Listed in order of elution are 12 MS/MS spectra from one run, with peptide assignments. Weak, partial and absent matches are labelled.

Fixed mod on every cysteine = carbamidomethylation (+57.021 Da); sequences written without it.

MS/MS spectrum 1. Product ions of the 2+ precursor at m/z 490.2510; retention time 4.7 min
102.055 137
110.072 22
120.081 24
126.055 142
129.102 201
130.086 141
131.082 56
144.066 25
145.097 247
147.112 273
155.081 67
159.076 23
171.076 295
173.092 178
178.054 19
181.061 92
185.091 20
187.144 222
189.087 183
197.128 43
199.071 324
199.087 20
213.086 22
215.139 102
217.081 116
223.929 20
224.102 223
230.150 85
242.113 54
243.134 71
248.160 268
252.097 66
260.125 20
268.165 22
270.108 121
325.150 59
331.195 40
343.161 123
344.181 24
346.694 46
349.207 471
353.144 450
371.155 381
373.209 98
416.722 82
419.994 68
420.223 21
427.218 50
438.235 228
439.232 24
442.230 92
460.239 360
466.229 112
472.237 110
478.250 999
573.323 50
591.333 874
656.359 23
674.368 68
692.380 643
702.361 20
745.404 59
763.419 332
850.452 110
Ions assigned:
y(1)	147.112
y(2)	248.160
y(3)	349.207
y(4)	478.250
y(5)	591.333
y(6)	692.380
y(6)(2+)	346.694
y(7)	763.419
y(8)	850.452
b(2)	217.081
y(1)-18	129.102
y(1)-17	130.086
y(2)-18	230.150
y(3)-18	331.195
y(4)-18	460.239
y(5)-18	573.323
y(6)-18	674.368
y(7)-18	745.404
y(7)-18(2+)	373.209
y(8)-18(2+)	416.722
b(2)-18	199.071
b(3)-18	270.108
b(4)-18	371.155
a(1)	102.055
a(2)	189.087
a(3)	260.125
internal SA-28	131.082
internal AT-28	145.097
internal AT-18	155.081
internal SA	159.076
internal AT	173.092
internal TI-28	187.144
internal TI-18	197.128
internal TI	215.139
internal IE	243.134
internal TIE	344.181
Interpretation: ESATIETTK
How sure: very high
Source protein: Major vault protein beta (mvpB, P54659)

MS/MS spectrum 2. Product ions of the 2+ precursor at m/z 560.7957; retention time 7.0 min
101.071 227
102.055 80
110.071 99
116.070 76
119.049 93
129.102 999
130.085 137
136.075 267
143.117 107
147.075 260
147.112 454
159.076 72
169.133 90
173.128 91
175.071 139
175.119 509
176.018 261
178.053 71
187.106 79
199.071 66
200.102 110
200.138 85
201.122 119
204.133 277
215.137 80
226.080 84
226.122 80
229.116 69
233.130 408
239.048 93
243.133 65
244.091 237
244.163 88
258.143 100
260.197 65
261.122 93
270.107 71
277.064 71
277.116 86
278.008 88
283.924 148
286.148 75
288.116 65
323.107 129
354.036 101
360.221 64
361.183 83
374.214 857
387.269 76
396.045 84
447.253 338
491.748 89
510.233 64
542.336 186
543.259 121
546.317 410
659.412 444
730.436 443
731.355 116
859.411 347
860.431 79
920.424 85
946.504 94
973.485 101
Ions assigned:
y(1)	147.112
y(3)	360.221
y(4)	447.253
y(5)	546.317
y(6)	659.412
y(7)	730.436
y(9)	946.504
b(2)	175.071
y(1)-18	129.102
y(1)-17	130.085
b(3)-18	244.091
a(2)	147.075
internal SEA-18	270.107
internal SEA	288.116
Imm-E	102.055
Interpretation: SSSEAIVSNVK
How sure: very high
Source protein: Enhancer of mRNA-decapping protein 4 C-terminal domain-containing protein (DDB_G0288241, Q54J96)

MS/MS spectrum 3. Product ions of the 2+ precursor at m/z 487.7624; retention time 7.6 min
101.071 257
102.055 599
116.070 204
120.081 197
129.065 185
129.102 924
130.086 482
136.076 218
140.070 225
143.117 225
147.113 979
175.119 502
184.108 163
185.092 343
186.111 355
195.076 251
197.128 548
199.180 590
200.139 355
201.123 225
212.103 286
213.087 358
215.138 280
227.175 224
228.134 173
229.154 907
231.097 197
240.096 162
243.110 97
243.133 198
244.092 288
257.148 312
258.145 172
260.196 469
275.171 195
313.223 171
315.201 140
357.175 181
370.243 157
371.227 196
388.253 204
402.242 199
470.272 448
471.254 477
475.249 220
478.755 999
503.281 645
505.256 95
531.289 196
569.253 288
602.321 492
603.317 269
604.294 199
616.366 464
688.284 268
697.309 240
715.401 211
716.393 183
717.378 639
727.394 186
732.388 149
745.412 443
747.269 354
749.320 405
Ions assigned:
y(1)	147.113
y(2)	260.196
y(3)	388.253
y(4)	503.281
y(5)	616.366
y(6)	745.412
y(1)-18	129.102
y(1)-17	130.086
y(3)-18	370.243
y(3)-17	371.227
y(6)-18	727.394
b(2)-18	212.103
b(2)-17	213.087
b(5)-18	569.253
b(6)-18	697.309
a(1)	101.071
p-18(2+)	478.755
internal IDQ	357.175
Imm-E	102.055
Interpretation: QTEIDQLK
How sure: very high
Source protein: Zipper-like domain-containing protein (zipA, Q54L07)

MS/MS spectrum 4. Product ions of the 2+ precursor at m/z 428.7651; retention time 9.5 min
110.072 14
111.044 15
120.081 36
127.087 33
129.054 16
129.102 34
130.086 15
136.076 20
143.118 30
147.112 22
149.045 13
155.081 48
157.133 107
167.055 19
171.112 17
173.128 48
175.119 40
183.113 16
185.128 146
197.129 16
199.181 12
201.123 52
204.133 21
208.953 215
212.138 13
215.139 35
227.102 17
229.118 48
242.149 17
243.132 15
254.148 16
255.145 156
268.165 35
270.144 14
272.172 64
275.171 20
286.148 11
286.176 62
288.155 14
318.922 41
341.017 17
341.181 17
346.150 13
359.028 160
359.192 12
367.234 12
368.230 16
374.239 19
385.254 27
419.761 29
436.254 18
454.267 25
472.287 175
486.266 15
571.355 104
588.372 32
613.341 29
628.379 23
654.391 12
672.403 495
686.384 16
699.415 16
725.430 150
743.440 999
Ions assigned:
y(1)	175.119
y(2)	272.172
y(6)	672.403
y(7)	743.440
b(2)	185.128
y(2)-17	255.145
y(6)-18	654.391
y(7)-18	725.430
b(3)-18	254.148
a(2)	157.133
p-18(2+)	419.761
internal LT-18	197.129
internal LT	215.139
Interpretation: LASVLTPR
How sure: very low
Alternative assignments: LAGQRRR (very low)
More than one sequence is compatible with the scan.

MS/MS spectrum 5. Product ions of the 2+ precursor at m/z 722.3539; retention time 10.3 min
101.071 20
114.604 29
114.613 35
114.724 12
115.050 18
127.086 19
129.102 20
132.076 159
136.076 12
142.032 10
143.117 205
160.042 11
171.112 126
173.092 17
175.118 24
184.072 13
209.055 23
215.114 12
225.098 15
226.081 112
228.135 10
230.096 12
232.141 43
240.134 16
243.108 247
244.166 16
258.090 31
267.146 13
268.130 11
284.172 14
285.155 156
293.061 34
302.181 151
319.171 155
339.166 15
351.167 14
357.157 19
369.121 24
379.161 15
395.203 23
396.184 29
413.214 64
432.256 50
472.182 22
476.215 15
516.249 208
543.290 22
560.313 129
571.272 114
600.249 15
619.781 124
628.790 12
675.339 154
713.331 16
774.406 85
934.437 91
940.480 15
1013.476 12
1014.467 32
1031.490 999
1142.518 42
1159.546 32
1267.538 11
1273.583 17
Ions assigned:
y(1)	175.118
y(2)	232.141
y(3)	319.171
y(4)	432.256
y(5)	560.313
y(6)	675.339
y(7)	774.406
y(8)	934.437
y(9)	1031.490
y(9)(2+)	516.249
y(10)	1159.546
y(11)	1273.583
b(2)	171.112
b(3)	285.155
b(4)	413.214
y(2)-17	215.114
y(5)-17	543.290
y(9)-18	1013.476
y(9)-17	1014.467
y(10)-17	1142.518
y(10)-18(2+)	571.272
y(11)-17(2+)	628.790
b(3)-18	267.146
b(3)-17	268.130
b(4)-18	395.203
b(4)-17	396.184
a(2)	143.117
internal LN	228.135
internal PC-28	230.096
internal NQ	243.108
internal PC	258.090
internal PCV	357.157
internal PCVD	472.182
internal PCVDQI	713.331
Imm-Q	101.071
Interpretation: GLNQPCVDQISGR
How sure: very high
Source protein: Multifunctional protein pyr1-3 (pyr1-3, P20054)

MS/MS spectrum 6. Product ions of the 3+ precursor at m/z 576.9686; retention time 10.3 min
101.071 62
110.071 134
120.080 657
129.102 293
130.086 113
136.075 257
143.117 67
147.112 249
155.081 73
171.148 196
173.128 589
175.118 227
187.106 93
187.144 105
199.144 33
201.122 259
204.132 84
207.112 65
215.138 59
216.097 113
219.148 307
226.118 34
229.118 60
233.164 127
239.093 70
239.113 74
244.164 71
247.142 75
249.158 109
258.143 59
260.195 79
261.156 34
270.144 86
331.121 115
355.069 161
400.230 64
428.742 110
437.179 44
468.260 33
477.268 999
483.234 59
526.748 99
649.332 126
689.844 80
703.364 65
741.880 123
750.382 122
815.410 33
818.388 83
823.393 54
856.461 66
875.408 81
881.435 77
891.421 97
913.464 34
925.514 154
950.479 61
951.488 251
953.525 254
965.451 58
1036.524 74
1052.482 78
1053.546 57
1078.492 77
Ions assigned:
y(1)	147.112
y(2)	260.195
y(3)(2+)	187.144
y(8)	925.514
y(13)(2+)	741.880
y(14)(2+)	815.410
b(2)	247.142
y(1)-18	129.102
y(1)-17	130.086
y(9)-17	1036.524
y(12)-17(2+)	689.844
a(2)	219.148
internal SQD	331.121
Imm-Q	101.071
Imm-H	110.071
Imm-F	120.080
Interpretation: VFSQDVQGTHQELLK
How sure: high
Source protein: von Willebrand factor A domain-containing protein DDB_G0286969 (DDB_G0286969, C7G046)

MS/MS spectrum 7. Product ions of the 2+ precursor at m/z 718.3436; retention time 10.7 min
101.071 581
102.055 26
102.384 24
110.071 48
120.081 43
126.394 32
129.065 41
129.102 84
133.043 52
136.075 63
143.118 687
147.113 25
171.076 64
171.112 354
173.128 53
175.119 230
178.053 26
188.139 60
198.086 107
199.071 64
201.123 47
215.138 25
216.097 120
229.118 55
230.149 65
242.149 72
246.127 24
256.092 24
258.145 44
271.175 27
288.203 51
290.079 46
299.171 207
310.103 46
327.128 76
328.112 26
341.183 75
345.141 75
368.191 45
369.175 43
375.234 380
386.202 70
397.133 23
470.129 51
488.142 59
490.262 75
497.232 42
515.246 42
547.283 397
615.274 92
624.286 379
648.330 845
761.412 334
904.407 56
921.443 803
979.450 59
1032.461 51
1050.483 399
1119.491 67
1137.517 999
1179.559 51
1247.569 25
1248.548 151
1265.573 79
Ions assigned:
y(1)	175.119
y(2)	288.203
y(3)	375.234
y(4)	490.262
y(5)	547.283
y(6)	648.330
y(7)	761.412
y(8)	921.443
y(9)	1050.483
y(10)	1137.517
y(11)	1265.573
b(2)	171.112
b(3)	299.171
b(4)	386.202
b(5)	515.246
y(11)-18	1247.569
y(11)-17	1248.548
y(11)-18(2+)	624.286
b(4)-18	368.191
b(4)-17	369.175
b(5)-18	497.232
a(2)	143.118
a(3)	271.175
internal SL-28	173.128
internal QS-18	198.086
internal SL	201.123
internal IT	215.138
internal QS	216.097
internal LQ	242.149
internal EC	290.079
internal QSE-18	327.128
internal QSE	345.141
Imm-Q	101.071
Imm-E	102.055
Imm-C(cam)	133.043
Interpretation: GLQSECITGDSLR
How sure: very high
Source protein: Myosin heavy chain kinase C (mhkC, Q8MY12)

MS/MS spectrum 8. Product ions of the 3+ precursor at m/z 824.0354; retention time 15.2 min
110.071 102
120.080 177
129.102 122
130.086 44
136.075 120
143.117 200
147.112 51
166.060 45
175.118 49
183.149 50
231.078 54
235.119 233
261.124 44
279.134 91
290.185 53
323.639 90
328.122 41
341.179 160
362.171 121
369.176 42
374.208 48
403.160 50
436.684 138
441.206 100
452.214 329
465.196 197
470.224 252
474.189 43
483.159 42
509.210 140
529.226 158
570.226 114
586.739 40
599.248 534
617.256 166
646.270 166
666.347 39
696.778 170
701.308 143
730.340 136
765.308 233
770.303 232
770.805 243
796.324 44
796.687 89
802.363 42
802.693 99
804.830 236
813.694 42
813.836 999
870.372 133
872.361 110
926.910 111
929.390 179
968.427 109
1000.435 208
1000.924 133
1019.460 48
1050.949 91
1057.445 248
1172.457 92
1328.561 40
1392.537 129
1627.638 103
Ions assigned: -
Interpretation: unassigned

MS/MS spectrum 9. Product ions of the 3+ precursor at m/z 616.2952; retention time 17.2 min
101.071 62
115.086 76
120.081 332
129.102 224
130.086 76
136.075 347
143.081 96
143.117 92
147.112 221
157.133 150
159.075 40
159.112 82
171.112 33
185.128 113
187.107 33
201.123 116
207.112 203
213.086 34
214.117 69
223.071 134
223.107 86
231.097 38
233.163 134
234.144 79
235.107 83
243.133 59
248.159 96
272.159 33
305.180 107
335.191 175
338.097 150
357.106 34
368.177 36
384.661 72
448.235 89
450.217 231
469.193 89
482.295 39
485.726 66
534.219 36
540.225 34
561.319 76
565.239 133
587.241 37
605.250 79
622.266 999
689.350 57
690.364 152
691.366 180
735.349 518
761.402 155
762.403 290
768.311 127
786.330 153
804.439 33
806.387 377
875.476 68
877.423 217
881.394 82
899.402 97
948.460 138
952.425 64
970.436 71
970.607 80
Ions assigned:
y(1)	147.112
y(2)	248.159
y(3)	335.191
y(4)	450.217
y(5)	565.239
y(6)	622.266
y(7)	735.349
y(7)(2+)	368.177
y(8)	806.387
y(9)	877.423
y(10)	948.460
b(2)	235.107
b(7)	786.330
b(8)	899.402
y(1)-18	129.102
y(1)-17	130.086
b(7)-18	768.311
b(8)-18	881.394
a(2)	207.112
internal AA-28	115.086
internal AA	143.081
internal IG-28	143.117
internal AL-28	157.133
internal SA	159.075
internal IG	171.112
internal AL	185.128
internal TE-18	213.086
internal AAA	214.117
internal TE	231.097
internal SAL	272.159
Imm-Y	136.075
Interpretation: YATEYSALAAAIGDDSTK
How sure: very high
Source protein: Glutamate dehydrogenase 2 (glud2, Q54VI3)

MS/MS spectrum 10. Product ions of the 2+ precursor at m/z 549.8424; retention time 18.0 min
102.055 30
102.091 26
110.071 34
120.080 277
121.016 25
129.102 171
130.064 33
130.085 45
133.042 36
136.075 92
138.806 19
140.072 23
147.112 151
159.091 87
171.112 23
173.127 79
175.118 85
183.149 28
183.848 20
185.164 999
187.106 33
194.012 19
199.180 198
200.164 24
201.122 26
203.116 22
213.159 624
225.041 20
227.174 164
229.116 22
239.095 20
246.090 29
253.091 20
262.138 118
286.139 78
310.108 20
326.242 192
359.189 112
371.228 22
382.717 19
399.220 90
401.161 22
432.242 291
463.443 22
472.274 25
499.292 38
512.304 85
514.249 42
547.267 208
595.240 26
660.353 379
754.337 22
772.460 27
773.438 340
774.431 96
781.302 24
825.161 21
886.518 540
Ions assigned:
y(1)	147.112
y(2)	262.138
y(4)	432.242
y(5)	547.267
y(6)	660.353
y(7)	773.438
y(8)	886.518
b(2)	213.159
b(3)	326.242
y(1)-18	129.102
y(1)-17	130.085
a(2)	185.164
internal GL	171.112
internal LL-28	199.180
internal ID-28	201.122
internal LL	227.174
internal ID	229.116
internal IDG	286.139
internal LIDG	399.220
internal DGLD	401.161
Interpretation: LVLLIDGLDK
How sure: very high
Source protein: TPR repeat-containing protein DDB_G0287407 (DDB_G0287407, Q54KD0)

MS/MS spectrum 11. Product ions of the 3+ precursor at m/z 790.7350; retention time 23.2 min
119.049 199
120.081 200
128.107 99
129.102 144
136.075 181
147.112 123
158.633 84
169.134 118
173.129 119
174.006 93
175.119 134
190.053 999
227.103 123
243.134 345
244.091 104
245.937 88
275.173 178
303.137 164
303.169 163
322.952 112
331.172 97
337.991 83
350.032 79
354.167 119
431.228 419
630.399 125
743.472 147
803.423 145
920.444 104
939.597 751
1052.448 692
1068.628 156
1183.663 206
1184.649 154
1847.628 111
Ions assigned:
y(1)	175.119
y(5)	630.399
y(6)	743.472
y(8)	939.597
y(9)	1068.628
y(10)	1183.663
b(1)	190.053
b(2)	303.137
Interpretation: (ac)-M(ox)IESENPNTLDEPVIQTILR
How sure: high
Source protein: Protein YIPF6 homolog (yipf6, Q54RZ2)

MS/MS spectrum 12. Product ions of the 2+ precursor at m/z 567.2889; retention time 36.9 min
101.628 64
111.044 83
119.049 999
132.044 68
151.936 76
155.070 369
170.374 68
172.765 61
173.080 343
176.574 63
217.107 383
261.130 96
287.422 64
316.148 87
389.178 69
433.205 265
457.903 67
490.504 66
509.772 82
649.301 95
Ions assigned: -
Interpretation: unidentified

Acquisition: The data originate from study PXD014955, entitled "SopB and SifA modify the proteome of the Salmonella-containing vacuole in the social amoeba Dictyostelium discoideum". Species in the dataset: Dictyostelium discoideum and Salmonella enterica subsp. enterica serovar Typhimurium str. 14028S. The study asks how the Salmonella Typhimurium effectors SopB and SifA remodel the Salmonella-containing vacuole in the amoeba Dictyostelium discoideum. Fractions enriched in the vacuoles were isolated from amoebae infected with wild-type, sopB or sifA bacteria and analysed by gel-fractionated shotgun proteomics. The sample: fraction: gel slice 3. Proteolysis was carried out with trypsin. Fragment spectra were generated by HCD and measured on Q Exactive.